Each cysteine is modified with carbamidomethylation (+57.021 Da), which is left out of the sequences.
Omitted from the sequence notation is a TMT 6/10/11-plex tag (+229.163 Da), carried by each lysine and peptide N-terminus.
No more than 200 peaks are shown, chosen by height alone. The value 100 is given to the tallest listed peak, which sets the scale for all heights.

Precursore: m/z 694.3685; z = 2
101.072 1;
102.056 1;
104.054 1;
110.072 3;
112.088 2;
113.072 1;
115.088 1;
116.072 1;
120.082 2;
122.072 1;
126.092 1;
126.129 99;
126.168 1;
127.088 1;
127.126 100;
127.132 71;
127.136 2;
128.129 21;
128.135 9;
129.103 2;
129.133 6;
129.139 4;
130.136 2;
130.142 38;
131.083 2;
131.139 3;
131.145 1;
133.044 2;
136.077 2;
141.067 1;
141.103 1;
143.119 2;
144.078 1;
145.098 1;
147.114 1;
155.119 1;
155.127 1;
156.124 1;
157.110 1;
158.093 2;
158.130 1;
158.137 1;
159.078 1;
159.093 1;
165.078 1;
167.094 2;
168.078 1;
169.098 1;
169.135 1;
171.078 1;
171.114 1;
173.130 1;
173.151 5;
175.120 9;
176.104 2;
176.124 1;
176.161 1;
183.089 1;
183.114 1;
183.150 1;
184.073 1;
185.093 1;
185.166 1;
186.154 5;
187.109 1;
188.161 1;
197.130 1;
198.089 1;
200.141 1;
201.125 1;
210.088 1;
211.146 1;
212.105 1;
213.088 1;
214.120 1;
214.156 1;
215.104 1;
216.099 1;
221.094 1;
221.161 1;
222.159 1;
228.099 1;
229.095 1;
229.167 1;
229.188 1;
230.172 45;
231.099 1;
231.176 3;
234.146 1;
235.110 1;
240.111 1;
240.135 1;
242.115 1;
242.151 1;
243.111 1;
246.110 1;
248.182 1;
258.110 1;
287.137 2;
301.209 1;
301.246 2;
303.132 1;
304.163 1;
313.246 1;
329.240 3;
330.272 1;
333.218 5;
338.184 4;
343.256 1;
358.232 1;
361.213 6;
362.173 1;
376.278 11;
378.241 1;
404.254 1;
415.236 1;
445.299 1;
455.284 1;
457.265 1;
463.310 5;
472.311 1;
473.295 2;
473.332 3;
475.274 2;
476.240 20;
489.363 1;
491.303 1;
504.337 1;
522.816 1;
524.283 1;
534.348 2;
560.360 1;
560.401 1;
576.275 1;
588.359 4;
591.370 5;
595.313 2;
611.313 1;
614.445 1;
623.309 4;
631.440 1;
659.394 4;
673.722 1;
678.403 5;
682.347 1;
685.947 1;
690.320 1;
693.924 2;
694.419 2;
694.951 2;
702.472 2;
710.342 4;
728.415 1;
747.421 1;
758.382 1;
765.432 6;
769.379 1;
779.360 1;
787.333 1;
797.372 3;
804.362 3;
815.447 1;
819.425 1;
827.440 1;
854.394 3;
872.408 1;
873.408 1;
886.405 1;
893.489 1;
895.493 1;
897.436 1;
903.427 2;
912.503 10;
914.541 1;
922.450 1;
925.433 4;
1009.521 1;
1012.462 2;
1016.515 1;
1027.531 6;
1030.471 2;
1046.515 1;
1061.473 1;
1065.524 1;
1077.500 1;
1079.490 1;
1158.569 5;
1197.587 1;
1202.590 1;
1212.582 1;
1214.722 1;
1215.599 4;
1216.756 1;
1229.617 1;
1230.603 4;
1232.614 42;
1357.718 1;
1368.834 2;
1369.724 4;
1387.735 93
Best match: MDFSSGASK
Estimated confidence: 99%
Calculated mass: 1386.7219 Da; Bonds covered: 8 of 8; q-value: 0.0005; From protein: Nitronate monooxygenase (nppD, Q0KEX7); Taxon: Cupriavidus necator; Precursor neutral mass: 1386.722 Da; Order not shown by the fragments: none
Fragment matches: 104.054 imm. M; 120.082 imm. F; 126.129 tag reporter; 127.126 tag reporter; 127.132 tag reporter; 127.136 tag reporter; 128.129 tag reporter; 128.135 tag reporter; 129.133 tag reporter; 129.139 tag reporter; 130.136 tag reporter; 130.142 tag reporter; 131.139 tag reporter; 131.145 tag reporter; 198.089 SGA-H2O internal; 216.099 SGA internal; 230.172 cleaved tag; 231.176 cleaved tag+i; 303.132 SSGA internal; 333.218 a1; 361.213 b1; 376.278 y1; 445.299 y2-H2O; 463.310 y2; 476.240 b2; 534.348 y3; 591.370 y4; 595.313 a3; 623.309 b3; 678.403 y5; 682.347 a4; 710.342 b4; 747.421 y6-H2O; 765.432 y6; 769.379 a5; 779.360 b5-H2O; 797.372 b5; 854.394 b6; 897.436 a7; 912.503 y7; 925.433 b7; 1009.521 y8-H2O; 1012.462 b8; 1027.531 y8; 1387.735 precursor

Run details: The sample analysed here came from Cupriavidus necator H16. Conditions of this sample: strain: H16; material: cells. The enzyme used for digestion was trypsin. Mass spectrometer used: Q Exactive. The peak lists were processed by MaxQuant, which moves fragments of known charge to their 1+ m/z.